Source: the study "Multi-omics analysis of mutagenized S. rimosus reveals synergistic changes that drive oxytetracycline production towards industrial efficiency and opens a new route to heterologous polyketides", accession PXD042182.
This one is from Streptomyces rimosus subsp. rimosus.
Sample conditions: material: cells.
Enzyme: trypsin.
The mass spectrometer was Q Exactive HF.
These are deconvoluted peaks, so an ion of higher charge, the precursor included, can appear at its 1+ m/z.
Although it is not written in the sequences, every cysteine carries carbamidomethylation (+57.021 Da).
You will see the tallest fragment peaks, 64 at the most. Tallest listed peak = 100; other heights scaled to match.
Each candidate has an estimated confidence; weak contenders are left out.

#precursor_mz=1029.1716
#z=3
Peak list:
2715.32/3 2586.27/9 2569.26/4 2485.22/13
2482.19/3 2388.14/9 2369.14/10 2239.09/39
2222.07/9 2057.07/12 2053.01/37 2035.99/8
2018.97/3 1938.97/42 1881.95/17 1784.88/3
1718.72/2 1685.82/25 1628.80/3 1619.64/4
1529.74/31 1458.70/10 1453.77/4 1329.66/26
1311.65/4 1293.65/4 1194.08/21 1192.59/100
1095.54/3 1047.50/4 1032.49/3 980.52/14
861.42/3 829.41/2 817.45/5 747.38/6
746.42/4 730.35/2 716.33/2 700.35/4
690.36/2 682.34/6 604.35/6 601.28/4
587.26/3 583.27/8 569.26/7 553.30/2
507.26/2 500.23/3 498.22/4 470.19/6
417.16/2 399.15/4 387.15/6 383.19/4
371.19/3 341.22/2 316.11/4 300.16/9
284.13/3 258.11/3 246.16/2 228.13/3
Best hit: IADAETVFWNGPVGVAEHPDYAGGTTAIAR (confidence 0.99)
Calculated mass: 3084.4941 Da
Share of listed intensity explained: 80%
Order taken from the database: I1-D3, G23-I28, A29-R30
Fragment matches:
228.13 int GVA
246.16 y2
258.11 int ADA
300.16 b3
316.11 int DAE
371.19 b4
387.15 int ADAE
417.16 int DAET
500.23 b5
553.30 int PVGVAE
583.27 b6-H2O
601.28 b6
682.34 b7-H2O
700.35 b7
746.42 y8
817.45 y9
829.41 b8-H2O
980.52 y10
1095.54 y11
1192.59 y12
1293.65 y25++
1311.65 y13-H2O
1329.66 y13
1458.70 y14
1529.74 y15
1628.80 y16
1685.82 y17
1784.88 y18
1881.95 y19
1938.97 y20
2035.99 y21-NH3
2053.01 y21
2222.07 y22-NH3
2239.09 y22
2369.14 y23-NH3
2485.22 y24
2569.26 y25-NH3
2586.27 y25
2715.32 y26